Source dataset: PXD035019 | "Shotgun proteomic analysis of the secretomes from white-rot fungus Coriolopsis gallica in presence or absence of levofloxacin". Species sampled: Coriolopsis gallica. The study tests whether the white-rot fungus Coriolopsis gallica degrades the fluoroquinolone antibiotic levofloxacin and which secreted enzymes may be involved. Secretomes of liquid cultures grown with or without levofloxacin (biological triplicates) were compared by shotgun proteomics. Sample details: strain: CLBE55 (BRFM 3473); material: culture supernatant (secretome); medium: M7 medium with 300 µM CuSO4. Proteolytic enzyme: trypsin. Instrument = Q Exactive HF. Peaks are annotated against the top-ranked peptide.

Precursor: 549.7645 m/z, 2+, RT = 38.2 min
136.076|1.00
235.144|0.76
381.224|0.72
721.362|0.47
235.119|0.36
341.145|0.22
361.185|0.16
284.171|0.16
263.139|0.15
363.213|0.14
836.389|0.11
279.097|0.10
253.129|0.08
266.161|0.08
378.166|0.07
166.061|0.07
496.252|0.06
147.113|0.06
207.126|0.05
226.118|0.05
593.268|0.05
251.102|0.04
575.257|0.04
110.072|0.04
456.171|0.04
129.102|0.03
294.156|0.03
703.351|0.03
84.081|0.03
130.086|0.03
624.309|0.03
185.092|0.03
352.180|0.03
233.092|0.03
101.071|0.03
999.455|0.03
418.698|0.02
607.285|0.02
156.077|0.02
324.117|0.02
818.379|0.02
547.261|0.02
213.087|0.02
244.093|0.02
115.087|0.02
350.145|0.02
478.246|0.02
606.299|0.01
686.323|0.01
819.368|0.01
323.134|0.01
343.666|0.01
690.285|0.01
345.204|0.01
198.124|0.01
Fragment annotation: y1 at 147.113, y2 at 284.171, y3 at 381.224, y4 at 496.252, y5 at 624.309, y6 at 721.362, y6²⁺ at 361.185, y7 at 836.389, y7²⁺ at 418.698, y8 at 999.455, b2 at 263.139, b3 at 378.166, y1-H2O at 129.102, y1-NH3 at 130.086, y2-H2O at 266.161, y3-H2O at 363.213, y4-H2O at 478.246, y5-H2O at 606.299, y5-NH3 at 607.285, y6-H2O at 703.351, y6-H2O²⁺ at 352.180, y7-H2O at 818.379, y7-NH3 at 819.368, a2 at 235.144, internal DP-CO at 185.092, internal PQ-CO at 198.124, internal PH-CO at 207.126, internal DP at 213.087, internal PQ at 226.118, internal PH at 235.119, internal QD at 244.093, internal YD-CO at 251.102, internal YD at 279.097, internal DPQ at 341.145, internal DPH at 350.145, internal DPQD at 456.171, internal PQDPH at 575.257, Imm-K-NH3 at 84.081, Imm-Q at 101.071, Imm-H at 110.072, Imm-Y at 136.076
Likeliest peptide: VYDPQDPHK - confident
Modified residues: none
Explained intensity: 93%
Backbone bonds with an ion: 8 of 8
Neutral mass: 1097.514 Da
Peptide ends: one end was not made by the enzyme
Residues the ladder does not order: none